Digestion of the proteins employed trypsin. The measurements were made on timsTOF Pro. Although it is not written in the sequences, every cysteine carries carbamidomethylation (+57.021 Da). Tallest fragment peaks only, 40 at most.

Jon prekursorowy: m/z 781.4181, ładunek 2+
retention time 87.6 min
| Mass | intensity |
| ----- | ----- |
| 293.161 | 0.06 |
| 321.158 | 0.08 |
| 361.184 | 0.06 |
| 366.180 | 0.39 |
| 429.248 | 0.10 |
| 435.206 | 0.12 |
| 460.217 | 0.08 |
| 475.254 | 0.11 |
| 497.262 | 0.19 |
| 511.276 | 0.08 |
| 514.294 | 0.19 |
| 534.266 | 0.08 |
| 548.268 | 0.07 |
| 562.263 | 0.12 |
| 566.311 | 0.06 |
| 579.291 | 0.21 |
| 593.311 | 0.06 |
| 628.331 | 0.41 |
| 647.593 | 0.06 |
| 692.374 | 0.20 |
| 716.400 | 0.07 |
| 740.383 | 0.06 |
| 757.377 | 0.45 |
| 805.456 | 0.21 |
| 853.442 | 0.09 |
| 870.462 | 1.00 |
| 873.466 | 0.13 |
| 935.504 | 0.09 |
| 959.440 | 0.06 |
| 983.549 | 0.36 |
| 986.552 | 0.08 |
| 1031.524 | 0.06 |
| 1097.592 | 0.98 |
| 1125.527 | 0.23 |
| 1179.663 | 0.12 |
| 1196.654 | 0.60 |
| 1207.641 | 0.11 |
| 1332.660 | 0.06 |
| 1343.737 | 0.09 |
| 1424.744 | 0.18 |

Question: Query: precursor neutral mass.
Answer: 1560.822 Da, obtained as 2 × (m/z − 1.00728).

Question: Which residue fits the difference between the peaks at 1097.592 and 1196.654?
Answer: Observed 99.062, residue mass 99.068, matched to valine (V).

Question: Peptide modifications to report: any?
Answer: No modification to report.

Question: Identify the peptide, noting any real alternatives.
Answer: FAFVNILENPEIR 99%

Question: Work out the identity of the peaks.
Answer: {"870.46": "y7", "1097.59": "y9", "1196.65": "y10", "757.38": "y6", "628.33": "y5", "366.18": "b3", "983.55": "y8", "579.29": "b5", "805.46": "b7", "692.37": "b6", "514.29": "y4", "497.26": "y4-NH3", "562.26": "b5-NH3", "853.44": "y7-NH3", "1343.74": "y11", "1031.52": "b9-NH3", "361.18": "int FVN"}

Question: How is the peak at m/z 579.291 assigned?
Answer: The ion b5 accounts for m/z 579.291: the first 5 residues (FAFVN), charge 1+.

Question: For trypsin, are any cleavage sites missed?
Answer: No site was missed.

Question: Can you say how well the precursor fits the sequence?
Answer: Error in ppm: -5.4 (calculated m/z 781.4223).

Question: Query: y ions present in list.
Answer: y4, y5, y6, y7, y8, y9, y10 and y11.